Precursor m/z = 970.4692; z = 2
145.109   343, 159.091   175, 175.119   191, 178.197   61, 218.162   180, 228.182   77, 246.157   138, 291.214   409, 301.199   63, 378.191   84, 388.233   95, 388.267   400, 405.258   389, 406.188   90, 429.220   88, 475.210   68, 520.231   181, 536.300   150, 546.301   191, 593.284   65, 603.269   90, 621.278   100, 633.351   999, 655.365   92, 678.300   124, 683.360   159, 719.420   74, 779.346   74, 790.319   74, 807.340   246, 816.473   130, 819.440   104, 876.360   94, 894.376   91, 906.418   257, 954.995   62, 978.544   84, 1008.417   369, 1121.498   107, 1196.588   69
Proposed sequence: (+144.10)-TC(+57.02)NTGESNLWPMNK(+144.10) (99%)
Mods: an iTRAQ 4-plex tag on the N-terminus, carbamidomethylation on C2 and an iTRAQ 4-plex tag on K14
Chemical formula: C76[13C]6H130N22[15N]2O26S2
Monoisotopic mass: 1938.9172 Da
Error: +3.4 ppm
Explained intensity: 68%
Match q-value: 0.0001
Taxon: Mus musculus
Precursor neutral mass: 1938.924 Da
Marked peaks: y4+ at 633.351; y1+ at 291.214; y2+ at 405.258; b8+ at 1008.417; whole tag at 145.109; b6+ at 807.340; b3+ at 520.231; a1+ at 218.162; immonium W at 159.091; y3+ at 536.300; b1+ at 246.157; b5+ at 678.300; b9+ at 1121.498; b4+ at 621.278; y2-NH3+ at 388.233; b7-H2O+ at 876.360; b7+ at 894.376; b4-H2O+ at 603.269; b2+ at 406.188; a2+ at 378.191; a6+ at 779.346; b6-NH3+ at 790.319; a4+ at 593.284

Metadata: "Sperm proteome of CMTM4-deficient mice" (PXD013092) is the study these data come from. The sample is from Mus musculus. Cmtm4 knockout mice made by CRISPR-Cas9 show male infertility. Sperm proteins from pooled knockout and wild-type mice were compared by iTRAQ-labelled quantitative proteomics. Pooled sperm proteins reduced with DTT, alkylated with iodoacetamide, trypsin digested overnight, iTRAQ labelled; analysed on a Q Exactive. Experimental condition: material: sperm; itraq mix: Cmtm4 knockout and wild type. The digestion used trypsin. Data acquired on Q Exactive.